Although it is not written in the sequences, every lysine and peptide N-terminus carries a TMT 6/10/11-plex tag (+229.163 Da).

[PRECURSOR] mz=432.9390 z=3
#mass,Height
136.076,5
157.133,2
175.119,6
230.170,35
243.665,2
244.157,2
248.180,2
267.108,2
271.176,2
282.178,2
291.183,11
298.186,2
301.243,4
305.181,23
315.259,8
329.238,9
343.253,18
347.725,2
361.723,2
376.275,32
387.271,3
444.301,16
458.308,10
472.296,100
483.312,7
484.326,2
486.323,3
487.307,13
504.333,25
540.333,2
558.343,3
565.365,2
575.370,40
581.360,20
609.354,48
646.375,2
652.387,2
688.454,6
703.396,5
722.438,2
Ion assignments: y1 376.28, y2 504.33, y3 575.37, y4 688.45, b1 343.25, b2 472.30, b3 609.35, b3 2+ 305.18, b4 722.44, b4 2+ 361.72, y2-H2O 486.32, y2-NH3 487.31, y2-NH3 2+ 244.16, y3-NH3 558.34, a1 315.26, a2 444.30, a3 581.36, int EH 267.11, tag ion 230.17
Top hit: LEHLAQK
Confidence: confident
Share of listed intensity explained: 82% | Bonds covered: 6 of 6 | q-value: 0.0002 | Species: Drosophila melanogaster

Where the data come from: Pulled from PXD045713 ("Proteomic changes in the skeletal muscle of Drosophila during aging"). Species: Drosophila melanogaster. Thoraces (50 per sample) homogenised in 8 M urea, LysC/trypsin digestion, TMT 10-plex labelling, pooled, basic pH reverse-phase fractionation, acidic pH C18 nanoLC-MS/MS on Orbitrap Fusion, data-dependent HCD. The protease here was trypsin. Tandem mass spectra were obtained on Orbitrap Fusion by means of HCD fragmentation.